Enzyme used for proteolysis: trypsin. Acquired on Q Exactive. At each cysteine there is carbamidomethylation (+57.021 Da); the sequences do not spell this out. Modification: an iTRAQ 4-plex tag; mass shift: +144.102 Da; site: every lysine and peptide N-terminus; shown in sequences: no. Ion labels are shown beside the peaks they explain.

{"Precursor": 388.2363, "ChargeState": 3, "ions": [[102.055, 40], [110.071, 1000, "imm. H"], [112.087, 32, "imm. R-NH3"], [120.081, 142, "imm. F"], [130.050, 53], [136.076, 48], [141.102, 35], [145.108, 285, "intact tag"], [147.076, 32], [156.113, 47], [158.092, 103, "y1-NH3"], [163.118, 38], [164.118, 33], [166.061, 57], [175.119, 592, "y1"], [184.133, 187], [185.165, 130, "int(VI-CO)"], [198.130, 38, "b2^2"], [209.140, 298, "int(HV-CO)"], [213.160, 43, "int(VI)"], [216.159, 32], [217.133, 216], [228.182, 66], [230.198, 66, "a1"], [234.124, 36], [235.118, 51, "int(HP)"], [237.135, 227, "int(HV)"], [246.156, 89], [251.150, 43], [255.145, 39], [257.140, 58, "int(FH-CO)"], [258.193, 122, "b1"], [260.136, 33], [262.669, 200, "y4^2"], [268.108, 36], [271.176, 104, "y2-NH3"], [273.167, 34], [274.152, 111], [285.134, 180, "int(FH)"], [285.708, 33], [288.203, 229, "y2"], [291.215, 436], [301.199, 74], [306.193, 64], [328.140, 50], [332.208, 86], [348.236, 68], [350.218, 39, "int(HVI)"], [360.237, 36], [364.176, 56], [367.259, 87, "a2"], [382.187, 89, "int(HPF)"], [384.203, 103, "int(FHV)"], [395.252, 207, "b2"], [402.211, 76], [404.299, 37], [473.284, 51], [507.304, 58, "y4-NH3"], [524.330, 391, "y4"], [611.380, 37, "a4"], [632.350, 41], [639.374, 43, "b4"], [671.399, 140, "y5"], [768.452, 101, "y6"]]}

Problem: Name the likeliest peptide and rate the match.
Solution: LHPFHVIR
Confidence in the match: 99%
Lower-ranked matches: none found